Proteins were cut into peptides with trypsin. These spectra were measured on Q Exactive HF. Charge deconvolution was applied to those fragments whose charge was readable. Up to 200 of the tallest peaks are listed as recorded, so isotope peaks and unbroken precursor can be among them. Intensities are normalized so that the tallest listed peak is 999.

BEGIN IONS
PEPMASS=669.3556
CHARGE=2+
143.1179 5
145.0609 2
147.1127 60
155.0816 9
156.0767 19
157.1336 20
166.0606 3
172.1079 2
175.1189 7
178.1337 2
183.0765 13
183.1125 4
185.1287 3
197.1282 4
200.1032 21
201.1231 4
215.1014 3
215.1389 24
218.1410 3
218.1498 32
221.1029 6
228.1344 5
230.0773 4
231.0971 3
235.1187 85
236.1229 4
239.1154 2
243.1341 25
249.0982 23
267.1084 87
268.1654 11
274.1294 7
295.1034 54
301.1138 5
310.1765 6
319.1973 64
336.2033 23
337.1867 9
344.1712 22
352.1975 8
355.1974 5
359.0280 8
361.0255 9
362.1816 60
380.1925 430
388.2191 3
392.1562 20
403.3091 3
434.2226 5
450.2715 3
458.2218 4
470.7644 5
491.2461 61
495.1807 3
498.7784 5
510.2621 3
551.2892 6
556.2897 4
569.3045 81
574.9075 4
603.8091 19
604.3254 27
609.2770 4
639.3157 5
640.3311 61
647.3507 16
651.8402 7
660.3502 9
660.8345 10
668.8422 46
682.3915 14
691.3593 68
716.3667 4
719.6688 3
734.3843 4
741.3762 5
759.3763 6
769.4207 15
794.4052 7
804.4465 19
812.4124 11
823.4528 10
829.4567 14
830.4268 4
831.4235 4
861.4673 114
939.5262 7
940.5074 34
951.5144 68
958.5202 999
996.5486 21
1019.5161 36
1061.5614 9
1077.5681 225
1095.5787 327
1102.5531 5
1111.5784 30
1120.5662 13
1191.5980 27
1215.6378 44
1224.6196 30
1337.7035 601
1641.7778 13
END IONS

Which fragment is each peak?
mz,ion
147.11,y1
155.08,int(PG)
201.12,y2-NH3
215.14,a2
218.15,y2
235.12,int(HP)
236.12,int(HP) 13C
239.12,int(EH-CO)
243.13,b2
249.10,int(EH-H2O)
267.11,int(EH)
268.17,int(PGL)
319.20,y3
352.20,a3
355.20,int(PGLS)
362.18,b3-H2O
380.19,b3
434.22,y4
491.25,y5
510.26,b10^2
603.81,y12-H2O^2
604.33,y6
647.35,b6
660.35,parent-H2O^2
691.36,y7
716.37,b7-H2O
734.38,b7
804.45,y8
829.46,b8-H2O
861.47,y9
940.51,y10-H2O
958.52,y10
1019.52,b10
1077.57,y11-H2O
1095.58,y11
1102.55,b11-H2O
1120.57,b11
1191.60,b12
1224.62,y12
1337.70,parent

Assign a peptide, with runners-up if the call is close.
IEHPGLSIGDTAK
Estimated probability: 99%
Also possible: n/a

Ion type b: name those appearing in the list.
b2, b3, b6, b7, b10, b11 and b12.

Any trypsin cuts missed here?
Missed sites: 0.

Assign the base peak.
m/z 958.5202 is due to y10, that is, the last 10 residues (PGLSIGDTAK), charge 1+.

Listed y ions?
y1, y2, y3, y4, y5, y6, y7, y8, y9, y10, y11 and y12.